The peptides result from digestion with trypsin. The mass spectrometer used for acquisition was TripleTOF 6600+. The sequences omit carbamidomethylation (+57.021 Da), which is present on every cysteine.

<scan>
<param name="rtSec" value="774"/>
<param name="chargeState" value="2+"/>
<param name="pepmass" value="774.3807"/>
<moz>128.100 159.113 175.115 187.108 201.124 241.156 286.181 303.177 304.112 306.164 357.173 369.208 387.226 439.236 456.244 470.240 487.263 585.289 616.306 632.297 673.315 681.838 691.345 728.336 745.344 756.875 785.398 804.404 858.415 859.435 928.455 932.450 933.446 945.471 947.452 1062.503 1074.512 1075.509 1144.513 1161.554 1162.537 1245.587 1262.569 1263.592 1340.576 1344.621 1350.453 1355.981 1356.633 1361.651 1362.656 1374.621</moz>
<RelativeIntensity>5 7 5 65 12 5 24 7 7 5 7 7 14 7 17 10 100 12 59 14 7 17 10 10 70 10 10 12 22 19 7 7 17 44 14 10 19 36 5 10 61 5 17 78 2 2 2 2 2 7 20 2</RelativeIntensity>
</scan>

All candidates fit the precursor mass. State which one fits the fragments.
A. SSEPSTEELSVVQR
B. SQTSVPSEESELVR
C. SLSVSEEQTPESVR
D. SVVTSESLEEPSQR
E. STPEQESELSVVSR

(D)
Matched b and y ions by option: 3 for A, 1 for B, 5 for C, 15 for D and 0 for E.

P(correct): 0.99
Fragment ions:
mz,ion
159.113,a_2
187.108,b_2
201.124,internal VT
286.181,b_3
303.177,y_2
304.112,internal SES
369.208,b_4-H2O
387.226,b_4
456.244,b_5-H2O
470.240,y_4-NH3
487.263,y_4
585.289,b_6-H2O
616.306,y_5
728.336,y_6-NH3
745.344,y_6
785.398,b_8-H2O
858.415,y_7
928.455,y_8-NH3
932.450,b_9
945.471,y_8
1074.512,y_9
1144.513,y_10-NH3
1161.554,y_10
1245.587,b_12
1262.569,y_11
1344.621,y_12-NH3
1356.633,b_13-NH3
1361.651,y_12